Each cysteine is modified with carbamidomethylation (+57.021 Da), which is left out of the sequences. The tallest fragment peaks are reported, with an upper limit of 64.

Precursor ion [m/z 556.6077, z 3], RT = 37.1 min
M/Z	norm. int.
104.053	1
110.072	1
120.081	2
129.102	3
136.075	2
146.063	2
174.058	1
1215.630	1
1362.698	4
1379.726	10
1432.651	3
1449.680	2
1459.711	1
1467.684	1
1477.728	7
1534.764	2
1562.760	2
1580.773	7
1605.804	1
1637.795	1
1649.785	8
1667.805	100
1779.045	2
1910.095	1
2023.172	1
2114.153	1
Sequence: [Acetyl]-MDFSRRSFHRSLS (0.90)
Monoisotopic mass: 1666.7998 Da
Bonds covered: 4 of 12
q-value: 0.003
From protein: Keratin, type I cytoskeletal 20 (KRT20, P35900)
Precursor neutral mass: 1666.801 Da
Residues whose order the peaks leave open: F3-S11
Peak annotations: [(1667.805, "precursor"), (1379.726, "y11"), (1477.728, "y12-NH3"), (1362.698, "y11-NH3"), (1432.651, "b11-NH3"), (146.063, "a1"), (1534.764, "a12"), (1562.760, "b12"), (120.081, "Imm-F"), (1449.680, "b11"), (1215.630, "y10-NH3"), (104.053, "Imm-M"), (174.058, "b1"), (110.072, "Imm-H")]

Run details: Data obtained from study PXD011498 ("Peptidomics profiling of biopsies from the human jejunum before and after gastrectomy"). The analysed material came from Homo sapiens. Sample conditions: material: jejunum biopsy tissue; extract: peptides, guanidine HCl homogenate, acetonitrile precipitation, HLB solid phase extraction, reduced and alkylated. Digestion protocol: none (no protease). The mass spectrometer was Q Exactive.